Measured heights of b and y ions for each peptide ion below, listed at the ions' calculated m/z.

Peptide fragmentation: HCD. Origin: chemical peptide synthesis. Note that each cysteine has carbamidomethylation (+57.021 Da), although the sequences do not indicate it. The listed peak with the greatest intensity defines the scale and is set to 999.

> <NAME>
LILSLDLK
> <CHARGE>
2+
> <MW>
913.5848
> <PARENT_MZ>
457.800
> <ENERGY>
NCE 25
[227.175, 300] [b2+]
[260.197, 80] [y2+]
[340.259, 20] [b3+]
[344.716, 20] [y6++]
[375.224, 20] [y3+]
[488.308, 30] [y4+]
[575.340, 170] [y5+]
[688.424, 999] [y6+]
[801.508, 80] [y7+]

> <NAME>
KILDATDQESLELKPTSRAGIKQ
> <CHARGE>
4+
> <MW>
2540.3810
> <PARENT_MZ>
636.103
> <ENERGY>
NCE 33
[147.076, 967] [y1+]
[242.186, 516] [b2+]
[275.171, 193] [y2+]
[355.270, 258] [b3+]
[379.208, 64] [b7++]
[400.247, 32] [y11+++]
[470.297, 290] [b4+]
[479.277, 709] [y9++]
[480.956, 129] [y13+++]
[507.759, 64] [b9++]
[509.967, 193] [y14+++]
[516.314, 32] [y5+]
[541.334, 226] [b5+]
[543.325, 419] [y10++]
[551.275, 64] [b10++]
[552.981, 64] [y15+++]
[599.867, 290] [y11++]
[634.009, 97] [y17+++]
[642.382, 193] [b6+]
[664.388, 451] [y12++]
[667.692, 129] [y18+++]
[720.930, 322] [y13++]
[729.713, 64] [y20+++]
[757.409, 387] [b7+]
[759.447, 64] [y7+]
[764.446, 644] [y14++]
[767.408, 97] [y21+++]
[799.111, 193] [b22+++]
[805.103, 64] [y22+++]
[828.968, 322] [y15++]
[860.495, 32] [y8+]
[885.468, 258] [b8+]
[892.997, 161] [y16++]
[950.510, 290] [y17++]
[957.548, 999] [y9+]
[1001.034, 193] [y18++]
[1014.510, 97] [b9+]
[1036.553, 161] [y19++]
[1077.574, 64] [b20++]
[1085.643, 97] [y10+]
[1094.066, 258] [y20++]
[1101.542, 64] [b10+]

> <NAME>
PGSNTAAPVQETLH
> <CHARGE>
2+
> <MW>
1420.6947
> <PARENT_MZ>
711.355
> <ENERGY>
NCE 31
[155.081, 140] [b2+]
[156.077, 879] [y1+]
[242.114, 170] [b3+]
[269.161, 150] [y2+]
[356.156, 260] [b4+]
[370.208, 140] [y3+]
[457.204, 120] [b5+]
[499.251, 90] [y4+]
[528.241, 120] [b6+]
[599.278, 370] [b7+]
[627.310, 120] [y5+]
[696.331, 20] [b8+]
[726.378, 40] [y6+]
[795.400, 80] [b9+]
[823.431, 999] [y7+]
[894.468, 500] [y8+]
[923.458, 30] [b10+]
[965.505, 310] [y9+]
[1052.501, 20] [b11+]
[1066.553, 140] [y10+]
[1153.548, 50] [b12+]
[1180.596, 60] [y11+]
[1266.632, 80] [b13+]
[1267.628, 70] [y12+]
[1324.649, 60] [y13+]

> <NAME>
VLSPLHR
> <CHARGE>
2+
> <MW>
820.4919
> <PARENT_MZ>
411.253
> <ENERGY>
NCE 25
[175.119, 60] [y1+]
[213.160, 330] [b2+]
[261.661, 160] [y4++]
[300.192, 80] [b3+]
[305.177, 420] [y5++]
[312.178, 40] [y2+]
[361.719, 80] [y6++]
[425.262, 20] [y3+]
[522.315, 400] [y4+]
[609.347, 999] [y5+]
[722.431, 130] [y6+]

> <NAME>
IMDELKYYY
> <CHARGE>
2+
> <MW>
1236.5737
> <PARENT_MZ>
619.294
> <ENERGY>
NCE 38
[182.081, 999] [y1+]
[245.132, 519] [b2+]
[345.145, 480] [y2+]
[360.159, 470] [b3+]
[489.201, 979] [b4+]
[508.208, 90] [y3+]
[602.285, 90] [b5+]
[636.303, 639] [y4+]
[730.380, 30] [b6+]
[749.387, 140] [y5+]
[878.429, 40] [y6+]
[893.444, 220] [b7+]
[993.456, 100] [y7+]
[1124.497, 60] [y8+]